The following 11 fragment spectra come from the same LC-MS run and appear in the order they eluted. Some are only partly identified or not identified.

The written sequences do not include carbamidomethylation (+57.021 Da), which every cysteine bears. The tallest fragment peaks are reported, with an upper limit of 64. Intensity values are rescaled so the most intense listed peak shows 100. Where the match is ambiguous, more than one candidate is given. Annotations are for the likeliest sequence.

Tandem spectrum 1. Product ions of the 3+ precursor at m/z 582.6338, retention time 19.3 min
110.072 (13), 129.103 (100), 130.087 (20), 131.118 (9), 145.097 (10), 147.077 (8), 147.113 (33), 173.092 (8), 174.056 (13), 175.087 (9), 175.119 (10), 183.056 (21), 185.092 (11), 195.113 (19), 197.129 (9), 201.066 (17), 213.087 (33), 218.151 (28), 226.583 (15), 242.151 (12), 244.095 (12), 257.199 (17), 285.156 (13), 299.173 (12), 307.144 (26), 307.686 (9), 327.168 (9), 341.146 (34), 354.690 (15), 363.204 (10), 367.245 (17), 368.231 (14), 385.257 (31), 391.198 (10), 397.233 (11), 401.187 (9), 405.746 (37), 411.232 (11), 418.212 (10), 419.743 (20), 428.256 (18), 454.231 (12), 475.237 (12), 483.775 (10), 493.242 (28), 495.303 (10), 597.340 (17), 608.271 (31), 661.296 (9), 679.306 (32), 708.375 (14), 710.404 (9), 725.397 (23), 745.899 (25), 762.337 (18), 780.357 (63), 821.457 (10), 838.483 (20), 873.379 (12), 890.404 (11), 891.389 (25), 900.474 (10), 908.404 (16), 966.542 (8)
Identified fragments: 129.103 = b2²⁺, 780.357 = y7, 341.146 = internal QPD, 147.113 = y1, 213.087 = internal PD, 679.306 = y6, 608.271 = y5, 385.257 = b3, 493.242 = y4, 218.151 = y2, 891.389 = y8-NH3, 725.397 = b6, 130.087 = y1-NH3, 838.483 = b7, 419.743 = b7²⁺, 762.337 = y7-H2O, 367.245 = b3-H2O, 597.340 = b5, 257.199 = b2, 354.690 = b6-NH3²⁺, 368.231 = b3-NH3, 708.375 = b6-NH3, 299.173 = b5²⁺, 454.231 = internal PDQL, 242.151 = internal QL, 244.095 = internal DQ, 411.232 = b7-NH3²⁺, 185.092 = internal PD-CO, 890.404 = y8-H2O, 145.097 = internal TA-CO, 363.204 = b6²⁺, 821.457 = b7-NH3, 418.212 = y3-H2O, 483.775 = b8²⁺, 661.296 = y6-H2O, 173.092 = internal TA, 966.542 = b8
Call: KKQPDQLQTADGW(+31.99)AK
Probability: 90%
Other candidates: none
Intensity explained: 67%
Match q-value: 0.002

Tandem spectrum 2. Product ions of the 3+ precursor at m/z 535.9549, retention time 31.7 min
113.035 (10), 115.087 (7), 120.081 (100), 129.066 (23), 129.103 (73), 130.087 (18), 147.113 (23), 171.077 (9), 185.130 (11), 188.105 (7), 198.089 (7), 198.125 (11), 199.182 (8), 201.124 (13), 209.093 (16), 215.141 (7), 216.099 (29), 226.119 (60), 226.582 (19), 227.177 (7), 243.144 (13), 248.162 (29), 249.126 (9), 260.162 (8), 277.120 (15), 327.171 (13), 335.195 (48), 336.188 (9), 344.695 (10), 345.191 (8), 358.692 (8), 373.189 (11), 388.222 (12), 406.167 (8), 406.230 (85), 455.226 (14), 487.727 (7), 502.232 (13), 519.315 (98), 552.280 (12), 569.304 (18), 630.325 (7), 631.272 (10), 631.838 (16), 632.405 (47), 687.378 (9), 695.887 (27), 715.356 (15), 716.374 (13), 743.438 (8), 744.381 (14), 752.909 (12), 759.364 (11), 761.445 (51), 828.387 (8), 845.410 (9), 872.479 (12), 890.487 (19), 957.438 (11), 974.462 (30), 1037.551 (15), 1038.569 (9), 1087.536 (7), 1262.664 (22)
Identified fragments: 120.081 = imm F, 519.315 = y5, 406.230 = y4, 129.103 = y1-H2O, 226.119 = internal PQ, 761.445 = y7, 335.195 = y3, 632.405 = y6, 974.462 = b8, 216.099 = b2, 248.162 = y2, 695.887 = y12²⁺, 147.113 = y1, 1262.664 = y11, 890.487 = y8, 130.087 = y1-NH3, 569.304 = b5, 631.838 = y11²⁺, 1037.551 = y9, 277.120 = internal FQ(+0.98), 716.374 = b6, 243.144 = internal NK, 502.232 = internal PQFQ(+0.98), 327.171 = b3-NH3, 872.479 = y8-H2O, 388.222 = y4-H2O, 552.280 = b5-NH3, 752.909 = y13²⁺, 957.438 = b8-NH3, 373.189 = internal PQF, 198.125 = internal PQ-CO, 185.130 = internal IA, 631.272 = internal PQFQ(+0.98)E, 845.410 = b7, 249.126 = internal FQ(+0.98)-CO, 687.378 = y12-NH3²⁺, 260.162 = y5²⁺, 828.387 = b7-NH3, 358.692 = b6²⁺, 743.438 = y7-H2O, 199.182 = internal II-CO, 188.105 = a2, 1087.536 = b9, 198.089 = b2-H2O, 227.177 = internal II, 487.727 = b8²⁺
Call: TNKPQFQ(+0.98)EIIASTK
Probability: 99%
Other candidates: none
Intensity explained: 84%
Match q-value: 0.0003
Source protein: ATP synthase subunit alpha, chloroplastic (atpA, P56757)

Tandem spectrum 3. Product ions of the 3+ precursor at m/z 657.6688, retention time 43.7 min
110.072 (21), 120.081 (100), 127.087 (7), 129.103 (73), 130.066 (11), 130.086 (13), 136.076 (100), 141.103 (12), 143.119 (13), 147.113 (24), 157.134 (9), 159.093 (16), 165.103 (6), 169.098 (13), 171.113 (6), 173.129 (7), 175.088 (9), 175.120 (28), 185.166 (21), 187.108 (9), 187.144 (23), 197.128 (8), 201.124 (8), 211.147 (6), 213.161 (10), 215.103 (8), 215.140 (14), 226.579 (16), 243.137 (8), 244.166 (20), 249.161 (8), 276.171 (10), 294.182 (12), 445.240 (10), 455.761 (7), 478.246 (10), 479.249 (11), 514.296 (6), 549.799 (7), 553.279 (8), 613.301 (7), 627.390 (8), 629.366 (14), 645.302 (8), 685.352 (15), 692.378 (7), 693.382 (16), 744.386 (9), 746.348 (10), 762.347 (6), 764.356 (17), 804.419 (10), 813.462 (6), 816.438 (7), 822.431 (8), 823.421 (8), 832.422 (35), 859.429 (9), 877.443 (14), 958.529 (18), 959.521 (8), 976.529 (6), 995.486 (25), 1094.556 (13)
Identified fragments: 120.081 = imm F, 136.076 = imm Y, 129.103 = y1-H2O, 832.422 = b7, 995.486 = b8, 147.113 = y1, 187.144 = internal IT-CO, 185.166 = internal VI-CO, 244.166 = y2, 764.356 = y6, 159.093 = imm W, 685.352 = b6, 215.140 = internal IT, 877.443 = y7, 130.086 = y1-NH3, 1094.556 = b9, 746.348 = y6-H2O, 213.161 = internal VI, 445.240 = y4, 859.429 = y7-H2O, 645.302 = y5-H2O, 197.128 = internal IT-H2O
Call: KAQVEEFYVITW(+31.99)NSPK
Probability: 90%
Other candidates: none
Intensity explained: 58%
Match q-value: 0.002

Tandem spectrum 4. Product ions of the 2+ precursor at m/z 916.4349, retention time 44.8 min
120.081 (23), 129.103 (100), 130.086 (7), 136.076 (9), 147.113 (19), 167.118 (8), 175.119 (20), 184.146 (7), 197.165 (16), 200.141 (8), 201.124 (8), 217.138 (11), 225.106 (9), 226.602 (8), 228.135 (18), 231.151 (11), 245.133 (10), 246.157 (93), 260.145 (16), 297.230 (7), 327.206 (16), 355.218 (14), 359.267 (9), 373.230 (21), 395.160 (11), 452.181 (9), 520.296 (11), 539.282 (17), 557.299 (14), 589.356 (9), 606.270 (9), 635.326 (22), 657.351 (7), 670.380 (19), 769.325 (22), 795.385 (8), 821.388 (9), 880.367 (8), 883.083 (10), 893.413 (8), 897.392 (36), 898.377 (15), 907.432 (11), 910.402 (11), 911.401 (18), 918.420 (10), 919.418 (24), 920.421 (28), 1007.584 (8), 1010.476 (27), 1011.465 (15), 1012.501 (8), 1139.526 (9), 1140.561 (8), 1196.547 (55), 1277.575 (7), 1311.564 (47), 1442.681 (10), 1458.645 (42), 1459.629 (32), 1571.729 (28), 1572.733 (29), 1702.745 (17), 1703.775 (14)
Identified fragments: 246.157 = y2, 1196.547 = y10, 1311.564 = y11, 1458.645 = y12, 897.392 = y7, 1572.733 = y13+i, 1571.729 = y13, 1010.476 = y8, 120.081 = imm F, 635.326 = b5, 769.325 = y6, 373.230 = b3, 175.119 = y1, 1702.745 = y14, 260.145 = b2, 355.218 = b3-H2O, 520.296 = b4, 217.138 = internal ML-CO, 907.432 = parent-NH3²⁺, 245.133 = internal ML, 136.076 = imm Y, 606.270 = y5, 821.388 = b7, 1139.526 = y9, 880.367 = y7-NH3
Call: KMLFDGEIQYNMDAR isolated at M+1
Probability: 99%
Other candidates: none
Intensity explained: 51%
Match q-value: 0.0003

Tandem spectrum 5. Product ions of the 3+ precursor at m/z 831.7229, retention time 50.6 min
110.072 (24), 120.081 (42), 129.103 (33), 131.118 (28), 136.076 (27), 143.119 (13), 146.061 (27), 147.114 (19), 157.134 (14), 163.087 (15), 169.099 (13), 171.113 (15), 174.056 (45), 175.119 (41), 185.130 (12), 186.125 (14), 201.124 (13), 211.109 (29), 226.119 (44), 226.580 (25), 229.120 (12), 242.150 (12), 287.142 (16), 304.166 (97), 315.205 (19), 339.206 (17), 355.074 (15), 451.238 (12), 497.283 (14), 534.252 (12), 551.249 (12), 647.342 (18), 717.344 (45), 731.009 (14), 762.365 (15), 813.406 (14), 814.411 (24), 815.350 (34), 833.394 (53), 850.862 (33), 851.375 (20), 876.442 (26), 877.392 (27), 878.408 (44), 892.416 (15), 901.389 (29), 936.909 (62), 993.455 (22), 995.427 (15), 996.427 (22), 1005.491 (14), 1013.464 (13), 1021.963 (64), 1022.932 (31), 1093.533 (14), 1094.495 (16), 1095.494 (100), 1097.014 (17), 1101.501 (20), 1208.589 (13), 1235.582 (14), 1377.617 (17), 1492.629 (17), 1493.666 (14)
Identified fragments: 1095.494 = b19²⁺, 304.166 = b2, 1021.963 = y18²⁺, 936.909 = y16²⁺, 120.081 = imm F, 175.119 = y1, 815.350 = y13²⁺, 850.862 = y14²⁺, 901.389 = y15²⁺, 877.392 = y7, 110.072 = imm H, 996.427 = y8-H2O, 993.455 = y17²⁺, 1101.501 = y9, 647.342 = y5, 1492.629 = y12, 1377.617 = y11, 287.142 = y2-NH3, 171.113 = internal GI, 762.365 = y6, 157.134 = internal IA-CO, 201.124 = internal DI-CO, 143.119 = internal GI-CO, 1013.464 = y18-NH3²⁺, 451.238 = b3, 534.252 = y4, 229.120 = internal DI, 551.249 = y9²⁺, 185.130 = internal IA, 242.150 = internal GIA
Call: IW(+3.99)FGIATAHDFESHDDITEER
Probability: 90%
Other candidates: none
Intensity explained: 52%

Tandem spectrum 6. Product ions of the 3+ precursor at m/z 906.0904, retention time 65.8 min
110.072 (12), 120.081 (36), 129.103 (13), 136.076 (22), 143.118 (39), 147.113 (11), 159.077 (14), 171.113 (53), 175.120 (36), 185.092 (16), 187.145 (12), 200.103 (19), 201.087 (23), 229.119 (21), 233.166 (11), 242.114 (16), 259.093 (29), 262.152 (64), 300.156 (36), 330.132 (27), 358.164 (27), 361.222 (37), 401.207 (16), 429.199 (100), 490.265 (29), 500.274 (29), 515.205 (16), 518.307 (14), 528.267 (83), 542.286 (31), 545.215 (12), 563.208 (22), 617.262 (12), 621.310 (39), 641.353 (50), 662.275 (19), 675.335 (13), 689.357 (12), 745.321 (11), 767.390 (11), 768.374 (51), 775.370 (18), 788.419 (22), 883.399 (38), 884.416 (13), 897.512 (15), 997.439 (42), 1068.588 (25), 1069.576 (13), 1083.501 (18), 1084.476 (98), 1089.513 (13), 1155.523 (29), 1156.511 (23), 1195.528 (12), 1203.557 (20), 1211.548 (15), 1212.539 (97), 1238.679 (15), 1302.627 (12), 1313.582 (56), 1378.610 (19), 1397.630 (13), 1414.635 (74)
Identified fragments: 429.199 = b4, 1084.476 = y9, 1212.539 = y11, 528.267 = b5, 1414.635 = y13, 262.152 = y2, 1313.582 = y12, 171.113 = b2, 768.374 = y6, 641.353 = b6, 997.439 = y8, 621.310 = y5, 143.118 = a2, 883.399 = y7, 361.222 = y3, 300.156 = b3, 120.081 = imm F, 175.120 = y1, 500.274 = a5, 490.265 = y4, 259.093 = internal EE, 1155.523 = y10, 358.164 = internal EEV, 330.132 = internal AEE, 201.087 = internal AE, 788.419 = b7, 229.119 = internal EV, 1203.557 = b11, 401.207 = a4, 159.077 = internal TG, 1089.513 = b10, 1302.627 = b12
Call: VAEEVIFGDENVTTGASNDFMQ(+0.98)VSR
Probability: 99%
Other candidates: none
Intensity explained: 73%
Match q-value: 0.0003

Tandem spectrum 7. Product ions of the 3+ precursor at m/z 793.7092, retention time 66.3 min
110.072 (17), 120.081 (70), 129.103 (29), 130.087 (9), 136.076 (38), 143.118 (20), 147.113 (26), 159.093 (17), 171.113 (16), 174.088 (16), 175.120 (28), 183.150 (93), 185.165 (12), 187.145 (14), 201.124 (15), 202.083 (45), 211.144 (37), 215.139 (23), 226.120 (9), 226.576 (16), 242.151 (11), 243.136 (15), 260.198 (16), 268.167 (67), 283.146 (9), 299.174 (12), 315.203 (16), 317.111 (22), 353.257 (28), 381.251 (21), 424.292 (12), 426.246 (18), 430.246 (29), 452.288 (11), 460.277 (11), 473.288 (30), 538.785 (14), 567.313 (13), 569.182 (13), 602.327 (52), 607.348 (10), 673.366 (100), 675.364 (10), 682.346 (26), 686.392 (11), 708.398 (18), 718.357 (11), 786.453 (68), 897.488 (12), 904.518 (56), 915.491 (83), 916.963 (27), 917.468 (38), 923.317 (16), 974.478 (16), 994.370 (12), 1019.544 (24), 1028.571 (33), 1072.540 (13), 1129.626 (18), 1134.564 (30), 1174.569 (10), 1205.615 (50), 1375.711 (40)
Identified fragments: 673.366 = y6, 915.491 = y8, 786.453 = y7, 602.327 = y5, 202.083 = b2, 1028.571 = y9, 473.288 = y4, 175.120 = y1, 317.111 = b3, 1129.626 = y10, 174.088 = a2, 569.182 = b5, 299.174 = internal ANL, 994.370 = b9, 897.488 = y8-H2O
Call: NSDIDPQEAQQTLEIAEANLR with an aluminium ion in place of three protons (+23.958 Da) (unlocalised)
Probability: 90%
Other candidates: none
Source protein: ATP synthase epsilon chain, chloroplastic (atpE, P09468)

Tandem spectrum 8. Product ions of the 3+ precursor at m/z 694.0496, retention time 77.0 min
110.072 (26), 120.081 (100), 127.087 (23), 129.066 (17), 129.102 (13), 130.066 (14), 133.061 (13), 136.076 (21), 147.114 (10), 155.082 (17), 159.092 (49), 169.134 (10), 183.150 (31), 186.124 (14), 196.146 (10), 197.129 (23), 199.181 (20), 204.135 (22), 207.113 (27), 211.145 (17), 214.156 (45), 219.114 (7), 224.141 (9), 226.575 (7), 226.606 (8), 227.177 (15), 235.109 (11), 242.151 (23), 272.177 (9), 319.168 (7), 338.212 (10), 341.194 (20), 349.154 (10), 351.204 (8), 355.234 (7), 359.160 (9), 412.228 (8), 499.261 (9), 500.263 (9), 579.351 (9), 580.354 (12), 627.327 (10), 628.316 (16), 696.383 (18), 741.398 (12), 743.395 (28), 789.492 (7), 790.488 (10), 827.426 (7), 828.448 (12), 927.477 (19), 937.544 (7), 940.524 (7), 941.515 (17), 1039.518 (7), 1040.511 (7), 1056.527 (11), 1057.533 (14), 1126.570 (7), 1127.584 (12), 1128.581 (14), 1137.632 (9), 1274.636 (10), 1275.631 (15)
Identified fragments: 120.081 = imm F, 159.092 = imm W, 214.156 = a2, 183.150 = internal PI-CO, 743.395 = internal PIFAQW, 110.072 = imm H, 242.151 = b2, 204.135 = y2, 199.181 = internal IL-CO, 341.194 = y3, 927.477 = y8, 211.145 = internal PI, 628.316 = y6, 227.177 = internal IL, 186.124 = y2-H2O, 129.102 = y1-H2O, 741.398 = y7, 147.114 = y1, 338.212 = b3-NH3, 224.141 = b2-H2O, 499.261 = y5, 579.351 = b5-H2O, 412.228 = y4, 355.234 = b3, 937.544 = b8-NH3, 1126.570 = y10, 789.492 = b7-H2O, 219.114 = internal FA
Call: QILIEPIFAQWIQ(+0.98)SAHGK
Probability: 95%
Other candidates: none
Intensity explained: 56%
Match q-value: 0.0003

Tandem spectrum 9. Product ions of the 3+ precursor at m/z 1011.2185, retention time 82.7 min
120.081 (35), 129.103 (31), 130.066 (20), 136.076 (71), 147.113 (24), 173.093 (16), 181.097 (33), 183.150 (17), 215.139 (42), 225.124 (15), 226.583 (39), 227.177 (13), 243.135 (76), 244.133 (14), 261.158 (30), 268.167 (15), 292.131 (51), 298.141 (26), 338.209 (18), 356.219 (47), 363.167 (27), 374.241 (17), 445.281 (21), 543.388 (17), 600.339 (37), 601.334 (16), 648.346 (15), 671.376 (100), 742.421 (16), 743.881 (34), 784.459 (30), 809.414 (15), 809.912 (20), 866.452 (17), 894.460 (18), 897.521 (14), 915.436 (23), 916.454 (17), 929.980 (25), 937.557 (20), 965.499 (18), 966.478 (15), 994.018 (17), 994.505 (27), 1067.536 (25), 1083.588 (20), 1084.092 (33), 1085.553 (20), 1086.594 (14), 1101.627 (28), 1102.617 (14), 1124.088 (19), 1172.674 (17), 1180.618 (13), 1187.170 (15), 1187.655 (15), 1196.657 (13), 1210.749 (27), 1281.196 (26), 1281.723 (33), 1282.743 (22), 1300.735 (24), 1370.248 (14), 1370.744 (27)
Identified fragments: 671.376 = y6, 243.135 = internal EL, 136.076 = imm Y, 292.131 = b2, 356.219 = internal ELI, 215.139 = internal EL-CO, 120.081 = imm F, 743.881 = b12²⁺, 1084.092 = y20²⁺+i, 129.103 = y1-H2O, 784.459 = y7, 261.158 = y2, 1101.627 = y10, 1370.744 = y25²⁺+i, 363.167 = b3, 298.141 = internal PEA, 1067.536 = b19²⁺, 929.980 = b16²⁺, 147.113 = y1, 1300.735 = y13, 445.281 = y4, 809.912 = b13²⁺+i, 1083.588 = y20²⁺, 1124.088 = b20²⁺, 894.460 = b15²⁺, 338.209 = internal ELI-H2O, 965.499 = b17²⁺, 374.241 = y3, 994.018 = b18²⁺, 1172.674 = y11, 809.414 = b13²⁺, 1187.655 = y22-H2O²⁺, 225.124 = internal EL-H2O, 244.133 = y2-NH3, 1370.248 = y25²⁺, 1180.618 = b21²⁺, 227.177 = internal LI, 1196.657 = y22²⁺
Call: YQAFELIHARWAMLGAAGFIIPEALNK isolated at M+1
Probability: 99%
Other candidates: none
Intensity explained: 67%
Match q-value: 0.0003

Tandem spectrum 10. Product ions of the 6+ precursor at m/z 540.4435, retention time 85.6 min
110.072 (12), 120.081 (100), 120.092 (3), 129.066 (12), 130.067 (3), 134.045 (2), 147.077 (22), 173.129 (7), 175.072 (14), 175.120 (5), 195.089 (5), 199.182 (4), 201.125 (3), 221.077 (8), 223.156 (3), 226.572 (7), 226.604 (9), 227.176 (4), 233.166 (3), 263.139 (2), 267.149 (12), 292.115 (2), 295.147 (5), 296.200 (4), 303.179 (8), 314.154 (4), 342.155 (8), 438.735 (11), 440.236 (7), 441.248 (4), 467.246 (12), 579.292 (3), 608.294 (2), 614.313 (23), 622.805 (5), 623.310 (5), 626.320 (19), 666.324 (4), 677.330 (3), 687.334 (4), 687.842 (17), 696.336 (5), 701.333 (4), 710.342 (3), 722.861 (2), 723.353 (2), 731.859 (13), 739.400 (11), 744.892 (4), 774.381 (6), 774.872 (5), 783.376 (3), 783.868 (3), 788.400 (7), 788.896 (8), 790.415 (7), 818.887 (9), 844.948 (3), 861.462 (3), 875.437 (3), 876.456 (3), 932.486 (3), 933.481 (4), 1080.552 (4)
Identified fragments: 120.081 = imm F, 614.313 = y10²⁺, 147.077 = a2, 626.320 = y5, 687.842 = y11²⁺, 175.072 = b2, 267.149 = internal FF-CO, 110.072 = imm H, 467.246 = y8²⁺, 129.066 = internal GA, 438.735 = y7²⁺, 739.400 = y6, 818.887 = b15²⁺, 303.179 = y3, 342.155 = internal FGH, 440.236 = y4, 195.089 = internal GH, 175.120 = y1, 295.147 = internal FF, 1080.552 = y9, 933.481 = y8, 199.182 = internal LL-CO, 227.176 = internal LL, 701.333 = b13-NH3²⁺, 666.324 = b12²⁺, 876.456 = y7, 875.437 = b16²⁺, 783.376 = b14²⁺
Call: SSPRGWFTFGHASFALLFFFGHIWHGAR isolated at M+1
Probability: 99%
Other candidates: none
Intensity explained: 68%
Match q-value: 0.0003
Source protein: Photosystem II CP47 reaction center protein (psbB, P56777)

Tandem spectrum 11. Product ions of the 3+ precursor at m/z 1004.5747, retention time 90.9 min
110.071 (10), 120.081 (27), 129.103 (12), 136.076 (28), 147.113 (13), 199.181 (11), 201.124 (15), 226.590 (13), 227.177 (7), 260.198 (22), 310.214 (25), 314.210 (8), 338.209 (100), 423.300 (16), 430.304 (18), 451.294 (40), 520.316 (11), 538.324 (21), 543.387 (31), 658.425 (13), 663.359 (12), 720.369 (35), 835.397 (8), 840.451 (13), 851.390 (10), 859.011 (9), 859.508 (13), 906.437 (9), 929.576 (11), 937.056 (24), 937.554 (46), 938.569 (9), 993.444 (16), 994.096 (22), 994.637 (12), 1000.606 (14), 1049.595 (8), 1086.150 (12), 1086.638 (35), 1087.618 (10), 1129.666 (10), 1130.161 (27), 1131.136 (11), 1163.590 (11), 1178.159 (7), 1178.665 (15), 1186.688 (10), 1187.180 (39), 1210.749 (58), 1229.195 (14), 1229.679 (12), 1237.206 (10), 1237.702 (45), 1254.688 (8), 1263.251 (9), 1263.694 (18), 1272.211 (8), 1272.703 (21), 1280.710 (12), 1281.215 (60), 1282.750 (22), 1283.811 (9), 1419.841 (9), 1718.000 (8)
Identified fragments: no ion series assigned
Call: unknown

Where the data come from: The origin of the sample is Arabidopsis thaliana. Recorded for this sample: strain: Col-0; genotype: wild type; treatment: 15N metabolic labelling. Proteins were proteolysed with trypsin. Peptides were fragmented with HCD and the spectra were recorded on Orbitrap Exploris 240.